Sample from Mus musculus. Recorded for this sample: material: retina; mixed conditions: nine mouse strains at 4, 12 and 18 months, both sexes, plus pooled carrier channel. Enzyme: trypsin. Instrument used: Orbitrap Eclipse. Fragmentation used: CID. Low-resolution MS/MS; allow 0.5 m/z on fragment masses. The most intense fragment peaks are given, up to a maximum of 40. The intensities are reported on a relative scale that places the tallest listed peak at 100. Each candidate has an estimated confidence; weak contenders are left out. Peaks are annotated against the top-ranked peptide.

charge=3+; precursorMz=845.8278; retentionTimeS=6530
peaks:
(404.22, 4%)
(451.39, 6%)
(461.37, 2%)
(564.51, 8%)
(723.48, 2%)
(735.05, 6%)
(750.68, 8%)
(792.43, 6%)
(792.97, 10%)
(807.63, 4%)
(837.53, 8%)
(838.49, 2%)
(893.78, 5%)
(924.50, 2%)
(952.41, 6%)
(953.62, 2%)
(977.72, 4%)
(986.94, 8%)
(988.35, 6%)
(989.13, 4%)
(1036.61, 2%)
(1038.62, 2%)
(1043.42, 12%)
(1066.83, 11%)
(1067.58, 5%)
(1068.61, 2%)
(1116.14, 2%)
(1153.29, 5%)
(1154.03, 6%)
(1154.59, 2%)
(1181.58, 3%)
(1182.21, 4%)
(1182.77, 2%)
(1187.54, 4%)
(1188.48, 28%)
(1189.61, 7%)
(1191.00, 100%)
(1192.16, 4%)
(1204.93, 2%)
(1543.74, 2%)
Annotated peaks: 451.39 is y(1) +K[TMTpro]; 564.51 is y(2) +L; 837.53 is y(4) +SW; 952.41 is y(5) +D; 1066.83 is y(13)++; 404.22 is b(1) +[TMTpro]-V; 461.37 is b(2) +G; 723.48 is b(4) +VY; 1036.61 is b(7) +EAL; 735.05 is b(8)++ +K[TMTpro]; 792.43 is b(9)++ +D; 893.78 is b(11)++ +DS; 986.94 is b(12)++ +W; 1043.42 is b(13)++ +L; 977.72 is b(12)-H2O++; 838.49 is y(4) 13C
Best match: [TMTpro]-VGVYEALK[TMTpro]DDSWLK[TMTpro]
Match confidence: very high
Molecular formula: C99[13C]21H190N20[15N]6O32
Share of listed intensity explained: 29%
Cleavages seen: 10 of 13
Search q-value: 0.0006
Protein: Malate dehydrogenase, cytoplasmic (Mdh1, P14152)
Protein positions: 207-220
Precursor neutral mass: 2534.462 Da
Termini: one end was not made by the enzyme
Residues the ladder does not order: V3-Y4, E5-L7